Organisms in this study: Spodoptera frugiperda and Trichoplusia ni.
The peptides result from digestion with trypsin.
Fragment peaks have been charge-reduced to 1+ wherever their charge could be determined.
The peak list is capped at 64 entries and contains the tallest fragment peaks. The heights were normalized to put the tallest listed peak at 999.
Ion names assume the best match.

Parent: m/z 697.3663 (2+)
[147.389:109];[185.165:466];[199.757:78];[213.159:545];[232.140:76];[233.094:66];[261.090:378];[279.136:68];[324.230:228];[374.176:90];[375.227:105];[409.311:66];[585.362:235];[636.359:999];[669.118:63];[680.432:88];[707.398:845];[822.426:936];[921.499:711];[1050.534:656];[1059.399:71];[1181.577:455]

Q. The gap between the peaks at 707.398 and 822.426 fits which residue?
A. Peak-to-peak difference 115.028; matches aspartate (D), residue mass 115.027.

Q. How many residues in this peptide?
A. Its length is 13 residues.

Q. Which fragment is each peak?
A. 232.140 (y2); 636.359 (y6); 707.398 (y7); 822.426 (y8); 921.499 (y9); 1050.534 (y10); 1181.577 (y11); 213.159 (b2); 185.165 (a2); 233.094 (internal-ME-CO); 261.090 (internal-ME); 374.176 (internal-LME)

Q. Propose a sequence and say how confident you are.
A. VLMEVDAPAHVGR
Confidence in the match: almost certain
Alternatives: nothing close